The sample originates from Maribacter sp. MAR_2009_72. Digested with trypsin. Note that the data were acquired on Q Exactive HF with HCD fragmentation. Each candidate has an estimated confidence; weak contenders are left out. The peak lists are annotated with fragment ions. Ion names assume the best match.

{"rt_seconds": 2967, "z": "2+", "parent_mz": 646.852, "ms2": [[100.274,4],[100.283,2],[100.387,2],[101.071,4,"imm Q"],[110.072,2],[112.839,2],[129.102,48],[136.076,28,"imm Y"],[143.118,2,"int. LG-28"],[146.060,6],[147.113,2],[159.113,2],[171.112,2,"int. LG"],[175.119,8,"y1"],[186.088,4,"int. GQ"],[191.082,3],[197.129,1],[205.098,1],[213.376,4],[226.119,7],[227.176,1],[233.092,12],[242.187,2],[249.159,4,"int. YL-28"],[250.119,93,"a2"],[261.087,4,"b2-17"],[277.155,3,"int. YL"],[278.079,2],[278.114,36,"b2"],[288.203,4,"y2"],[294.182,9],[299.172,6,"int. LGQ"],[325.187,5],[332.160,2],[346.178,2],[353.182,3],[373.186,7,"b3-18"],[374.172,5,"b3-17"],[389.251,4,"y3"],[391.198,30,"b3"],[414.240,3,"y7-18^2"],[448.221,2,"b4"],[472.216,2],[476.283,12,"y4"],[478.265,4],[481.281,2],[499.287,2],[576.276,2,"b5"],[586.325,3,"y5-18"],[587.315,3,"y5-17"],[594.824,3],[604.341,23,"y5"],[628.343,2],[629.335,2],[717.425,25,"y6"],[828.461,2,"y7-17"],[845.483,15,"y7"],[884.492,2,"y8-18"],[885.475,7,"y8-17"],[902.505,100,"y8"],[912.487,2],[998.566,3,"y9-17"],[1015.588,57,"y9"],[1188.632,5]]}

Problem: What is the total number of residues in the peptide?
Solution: Its length is 11 residues.

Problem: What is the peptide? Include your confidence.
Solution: NYLGQIQSTLR (near certain)

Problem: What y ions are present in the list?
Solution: y1, y2, y3, y4, y5, y6, y7, y8 and y9.

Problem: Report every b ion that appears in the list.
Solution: b2, b3, b4 and b5.

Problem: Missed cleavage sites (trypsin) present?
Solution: Count: 0.